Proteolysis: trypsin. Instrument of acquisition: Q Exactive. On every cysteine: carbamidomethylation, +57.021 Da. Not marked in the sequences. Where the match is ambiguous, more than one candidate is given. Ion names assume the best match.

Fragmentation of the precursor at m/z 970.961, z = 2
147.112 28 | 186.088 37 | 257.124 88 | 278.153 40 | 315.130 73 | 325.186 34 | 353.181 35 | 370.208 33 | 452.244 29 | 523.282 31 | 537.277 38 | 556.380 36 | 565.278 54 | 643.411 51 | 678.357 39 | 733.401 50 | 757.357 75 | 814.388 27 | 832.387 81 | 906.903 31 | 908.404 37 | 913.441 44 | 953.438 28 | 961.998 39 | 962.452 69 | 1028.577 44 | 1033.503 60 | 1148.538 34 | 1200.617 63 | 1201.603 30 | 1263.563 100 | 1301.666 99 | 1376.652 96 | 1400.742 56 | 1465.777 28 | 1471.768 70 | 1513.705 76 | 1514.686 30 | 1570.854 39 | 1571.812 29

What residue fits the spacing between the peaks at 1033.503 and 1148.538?
Taking the difference yields 115.035, in agreement with aspartate (D), residue mass 115.027.

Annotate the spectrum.
y1+	147.112
internal-GQ	186.088
y2+	278.153
b3+	315.130
a5+	537.277
b5+	565.278
b6+	678.357
y13++	757.357
b15++	832.387
b8+	908.404
y16++	913.441
precursor-NH3++	962.452
y9+	1033.503
y10+	1148.538
y11+	1263.563
y12+	1376.652
y13+	1513.705

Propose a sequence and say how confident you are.
DAQLHLDDAVRGQEDMK [99%]

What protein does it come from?
Myosin heavy chain, fast skeletal muscle (myhz1.3, B8A569), residues 1654 to 1670; number of other genes with the same peptide: 4.

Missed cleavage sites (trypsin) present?
Cleavage did not occur after R11; the total is 1.

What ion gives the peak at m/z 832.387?
That's b15++ at m/z 832.387, in other words the first 15 residues (DAQLHLDDAVRGQED), charge 2+.

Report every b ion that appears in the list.
b3, b5, b6, b8 and b15.